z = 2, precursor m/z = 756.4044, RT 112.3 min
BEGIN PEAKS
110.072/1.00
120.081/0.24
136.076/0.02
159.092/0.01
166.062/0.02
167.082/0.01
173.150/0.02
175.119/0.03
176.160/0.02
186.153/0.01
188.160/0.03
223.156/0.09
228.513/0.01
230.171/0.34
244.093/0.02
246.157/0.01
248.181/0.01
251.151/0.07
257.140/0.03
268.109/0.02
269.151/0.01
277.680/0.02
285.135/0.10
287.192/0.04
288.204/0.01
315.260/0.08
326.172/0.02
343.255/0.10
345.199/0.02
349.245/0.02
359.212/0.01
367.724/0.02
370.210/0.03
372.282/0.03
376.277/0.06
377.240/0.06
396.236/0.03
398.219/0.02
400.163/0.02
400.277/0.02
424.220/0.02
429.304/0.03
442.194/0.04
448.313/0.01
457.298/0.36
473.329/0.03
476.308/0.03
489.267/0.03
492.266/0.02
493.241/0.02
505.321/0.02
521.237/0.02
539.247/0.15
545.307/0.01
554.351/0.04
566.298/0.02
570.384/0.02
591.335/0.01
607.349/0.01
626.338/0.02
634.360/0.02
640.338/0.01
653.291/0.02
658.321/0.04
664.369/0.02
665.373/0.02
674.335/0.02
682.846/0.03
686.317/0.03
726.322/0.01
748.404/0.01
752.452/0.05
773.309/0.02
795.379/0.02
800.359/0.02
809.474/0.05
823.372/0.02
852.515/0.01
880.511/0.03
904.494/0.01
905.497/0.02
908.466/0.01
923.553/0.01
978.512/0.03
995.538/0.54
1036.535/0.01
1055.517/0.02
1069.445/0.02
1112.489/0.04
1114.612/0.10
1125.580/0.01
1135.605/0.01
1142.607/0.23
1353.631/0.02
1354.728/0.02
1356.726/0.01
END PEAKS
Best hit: [TMT6plex]-INPPTGADFHIT (99%)
Chemical formula: C66[13C]4H107N16[15N]O20
Monoisotopic mass: 1510.7983 Da
Mass error: -2.7 ppm
Intensity explained: 74%
Backbone bonds with an ion: 9 of 11
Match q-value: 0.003
Peak identities: imm(H) (110.072); imm(F) (120.081); int(HI-CO) (223.156); cleaved tag (230.171); int(GAD) (244.093); int(HI) (251.151); int(FH-CO) (257.140); int(FH) (285.135); a1 (315.260); b1 (343.255); y3 (370.210); int(FHI) (398.219); int(DFH) (400.163); int(PPTGA) (424.220); a2 (429.304); int(PTGAD) (442.194); b2 (457.298); int(PPTGAD) (539.247); b3 (554.351); b10(2+) (640.338); b5 (752.452); b6 (809.474); a7 (852.515); b7 (880.511); b8-NH3 (978.512); b8 (995.538); y10 (1055.517); a9 (1114.612); b9-NH3 (1125.580); b9 (1142.607)

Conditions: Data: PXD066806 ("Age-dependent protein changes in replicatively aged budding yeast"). Biological source: Saccharomyces cerevisiae. Conditions of this sample: strain: BY4743 (diploid); material: isolated nuclei. Proteolysis: trypsin. Tandem mass spectra were obtained on Q Exactive.